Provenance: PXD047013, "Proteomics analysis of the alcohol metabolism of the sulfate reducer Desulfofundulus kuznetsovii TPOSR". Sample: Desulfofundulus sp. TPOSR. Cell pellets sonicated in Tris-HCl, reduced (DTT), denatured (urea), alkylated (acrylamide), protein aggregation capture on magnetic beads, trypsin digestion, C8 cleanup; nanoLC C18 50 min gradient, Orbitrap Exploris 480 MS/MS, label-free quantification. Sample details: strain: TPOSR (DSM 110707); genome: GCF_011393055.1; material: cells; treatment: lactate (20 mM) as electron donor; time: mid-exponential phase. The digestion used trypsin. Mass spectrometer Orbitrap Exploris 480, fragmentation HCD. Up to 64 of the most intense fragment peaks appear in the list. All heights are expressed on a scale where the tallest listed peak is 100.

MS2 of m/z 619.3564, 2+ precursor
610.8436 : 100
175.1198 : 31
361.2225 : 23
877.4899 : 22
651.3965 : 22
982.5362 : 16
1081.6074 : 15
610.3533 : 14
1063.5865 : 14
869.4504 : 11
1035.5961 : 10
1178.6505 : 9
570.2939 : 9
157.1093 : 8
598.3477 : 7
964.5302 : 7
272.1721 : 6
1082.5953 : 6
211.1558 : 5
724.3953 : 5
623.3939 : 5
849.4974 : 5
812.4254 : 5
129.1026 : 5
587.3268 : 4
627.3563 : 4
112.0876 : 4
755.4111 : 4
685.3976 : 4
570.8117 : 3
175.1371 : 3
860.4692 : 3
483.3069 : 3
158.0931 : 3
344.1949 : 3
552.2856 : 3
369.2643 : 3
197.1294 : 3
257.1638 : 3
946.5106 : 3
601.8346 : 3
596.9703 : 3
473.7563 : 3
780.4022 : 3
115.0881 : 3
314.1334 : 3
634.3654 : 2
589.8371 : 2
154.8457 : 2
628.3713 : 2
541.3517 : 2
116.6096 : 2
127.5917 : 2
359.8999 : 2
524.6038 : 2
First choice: no confident match
Observed mass: 1236.698 Da